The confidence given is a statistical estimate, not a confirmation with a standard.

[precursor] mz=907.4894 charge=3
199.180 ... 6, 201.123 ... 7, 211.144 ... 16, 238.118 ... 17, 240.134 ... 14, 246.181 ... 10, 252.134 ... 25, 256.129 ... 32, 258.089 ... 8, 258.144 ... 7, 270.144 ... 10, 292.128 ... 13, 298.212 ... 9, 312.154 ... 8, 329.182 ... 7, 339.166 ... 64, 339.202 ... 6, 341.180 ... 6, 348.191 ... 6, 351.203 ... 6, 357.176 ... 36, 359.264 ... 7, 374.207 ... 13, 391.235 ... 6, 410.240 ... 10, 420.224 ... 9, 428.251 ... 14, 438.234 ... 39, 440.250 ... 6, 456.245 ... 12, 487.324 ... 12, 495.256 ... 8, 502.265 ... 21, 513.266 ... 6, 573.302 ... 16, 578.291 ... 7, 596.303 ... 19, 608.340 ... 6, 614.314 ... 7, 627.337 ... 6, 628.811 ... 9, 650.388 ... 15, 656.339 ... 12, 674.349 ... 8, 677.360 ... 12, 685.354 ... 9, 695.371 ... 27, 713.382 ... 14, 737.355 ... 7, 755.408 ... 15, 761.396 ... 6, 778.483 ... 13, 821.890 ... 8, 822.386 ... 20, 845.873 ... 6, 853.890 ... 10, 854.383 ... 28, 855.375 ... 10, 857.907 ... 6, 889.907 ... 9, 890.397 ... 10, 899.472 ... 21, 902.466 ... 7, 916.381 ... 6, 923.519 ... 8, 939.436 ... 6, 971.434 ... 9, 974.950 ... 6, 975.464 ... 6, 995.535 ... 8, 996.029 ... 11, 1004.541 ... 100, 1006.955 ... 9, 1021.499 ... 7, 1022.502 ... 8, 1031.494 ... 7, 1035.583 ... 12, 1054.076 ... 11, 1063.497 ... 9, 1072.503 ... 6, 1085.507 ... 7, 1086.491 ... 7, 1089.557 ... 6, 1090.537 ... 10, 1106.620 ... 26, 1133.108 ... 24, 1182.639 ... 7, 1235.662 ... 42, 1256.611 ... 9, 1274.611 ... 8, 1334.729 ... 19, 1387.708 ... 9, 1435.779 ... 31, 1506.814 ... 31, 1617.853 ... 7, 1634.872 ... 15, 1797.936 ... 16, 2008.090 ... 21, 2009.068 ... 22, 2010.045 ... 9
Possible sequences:
#1 SPATVGTVPIYQATVEAQEKYGALVK 99%
Bond coverage: 19 of 25 | Taxon: Moorella thermoacetica | Observed mass: 2719.446 Da
Fragment assignments: 201.123: internal TV, 211.144: internal PI, 238.118: b3-H2O, 240.134: internal EK-H2O, 246.181: y2, 252.134: internal PAT-H2O, 256.129: b3, 258.144: internal EK, 270.144: internal PAT, 292.128: internal YQ, 329.182: a4, 339.166: b4-H2O, 357.176: b4, 359.264: y3, 374.207: internal PIY, 420.224: internal KYGA, 428.251: a5, 438.234: b5-H2O, 456.245: b5, 487.324: y5, 495.256: b6-H2O, 502.265: internal PIYQ, 513.266: b6, 573.302: internal PIYQA, 596.303: b7-H2O, 614.314: b7, 650.388: y6, 674.349: internal PIYQAT, 695.371: b8-H2O, 713.382: b8, 778.483: y7, 899.472: y16²⁺, 923.519: b10, 995.535: y18-H2O²⁺, 996.029: y18-NH3²⁺, 1004.541: y18²⁺, 1035.583: y9, 1054.076: y19²⁺, 1106.620: y10, 1133.108: y21²⁺, 1182.639: y22²⁺, 1235.662: y11, 1334.729: y12, 1435.779: y13, 1506.814: y14, 1617.853: y15-NH3, 1634.872: y15, 1797.936: y16, 2008.090: y18

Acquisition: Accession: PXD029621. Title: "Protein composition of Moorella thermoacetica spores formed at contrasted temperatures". The sample was sourced from Moorella thermoacetica ATCC 39073. The sample: strain: ATCC 39073; material: spores; treatment: sporulation at 55 °C; medium: meat liver agar; extract: total spore protein extract. The digestion used trypsin. Measured on Exactive Plus (HCD).